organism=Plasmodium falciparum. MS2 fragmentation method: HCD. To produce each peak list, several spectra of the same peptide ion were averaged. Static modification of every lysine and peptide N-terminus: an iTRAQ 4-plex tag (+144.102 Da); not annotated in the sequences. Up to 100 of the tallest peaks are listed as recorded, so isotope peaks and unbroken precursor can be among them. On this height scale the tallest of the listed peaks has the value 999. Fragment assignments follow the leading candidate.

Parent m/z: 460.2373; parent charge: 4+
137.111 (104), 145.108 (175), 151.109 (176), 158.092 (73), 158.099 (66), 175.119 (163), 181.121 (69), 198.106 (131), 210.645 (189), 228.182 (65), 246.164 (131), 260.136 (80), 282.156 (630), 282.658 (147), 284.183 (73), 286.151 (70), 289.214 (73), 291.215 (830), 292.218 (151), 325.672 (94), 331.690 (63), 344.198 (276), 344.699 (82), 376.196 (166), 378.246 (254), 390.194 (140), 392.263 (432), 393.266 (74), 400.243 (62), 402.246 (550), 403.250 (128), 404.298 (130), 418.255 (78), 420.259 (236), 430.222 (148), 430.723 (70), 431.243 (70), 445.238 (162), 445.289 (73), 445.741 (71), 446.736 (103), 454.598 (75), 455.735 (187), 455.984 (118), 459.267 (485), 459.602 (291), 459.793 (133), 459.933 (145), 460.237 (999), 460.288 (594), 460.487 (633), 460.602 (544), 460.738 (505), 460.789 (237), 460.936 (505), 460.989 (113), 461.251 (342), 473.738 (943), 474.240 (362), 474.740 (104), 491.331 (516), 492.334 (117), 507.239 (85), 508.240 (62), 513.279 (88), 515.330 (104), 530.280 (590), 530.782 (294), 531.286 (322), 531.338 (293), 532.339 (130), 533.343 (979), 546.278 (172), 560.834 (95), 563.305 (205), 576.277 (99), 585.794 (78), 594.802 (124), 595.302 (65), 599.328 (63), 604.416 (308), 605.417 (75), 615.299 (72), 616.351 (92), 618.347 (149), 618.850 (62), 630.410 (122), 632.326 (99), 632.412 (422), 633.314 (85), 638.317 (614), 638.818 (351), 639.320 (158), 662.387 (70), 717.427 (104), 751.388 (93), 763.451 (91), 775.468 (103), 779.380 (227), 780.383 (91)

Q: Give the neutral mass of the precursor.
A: The m/z less the proton mass (1.00728), all multiplied by 4, is 1836.920 Da.

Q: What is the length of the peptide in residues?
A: Residue count: 14.

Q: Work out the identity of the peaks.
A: 175.119 (y_1+ +R) | 402.246 (y_3+ +VQ) | 344.198 (y_5++ +RE) | 430.222 (y_7++ +GD) | 473.738 (y_8++ +S) | 530.280 (y_9++ +L) | 594.802 (y_10++ +E) | 638.317 (y_11++ +S) | 151.109 (b_1++ +R) | 563.305 (b_3+ +FD) | 282.156 (b_3++) | 325.672 (b_4++ +S) | 779.380 (b_5+ +E) | 390.194 (b_5++) | 446.736 (b_6++ +L) | 576.277 (b_9++ +SGD) | 158.092 (y_1-NH3+) | 286.151 (y_2-NH3+) | 513.279 (y_4-H2O+) | 585.794 (y_10-H2O++) | 546.278 (b_3-NH3+) | 632.326 (b_4-H2O+) | 633.314 (b_4-NH3+) | 751.388 (a_5+) | 455.735 (parent-H2O++++) | 455.984 (parent-NH3++++) | 460.237 (parent++++) | 145.108 (tag ion) | 282.658 (b_3++ isotope) | 344.699 (y_5++ isotope) | 403.250 (y_3+ isotope) | 430.723 (y_7++ isotope) | 460.487 (parent++++ isotope) | 460.738 (parent++++ 2nd isotope) | 460.989 (parent++++ 3rd isotope) | 474.240 (y_8++ isotope) | 474.740 (y_8++ 2nd isotope) | 530.782 (y_9++ isotope) | 531.286 (y_9++ 2nd isotope) | 595.302 (y_10++ isotope) | 638.818 (y_11++ isotope) | 639.320 (y_11++ 2nd isotope) | 780.383 (b_5+ isotope)

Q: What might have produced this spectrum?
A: RFDSELSGDREVQR
Posterior probability: 99%
Close rivals: none close

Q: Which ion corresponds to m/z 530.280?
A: The signal at m/z 530.280 is annotated y_9++: the last 9 residues (LSGDREVQR), charge 2+.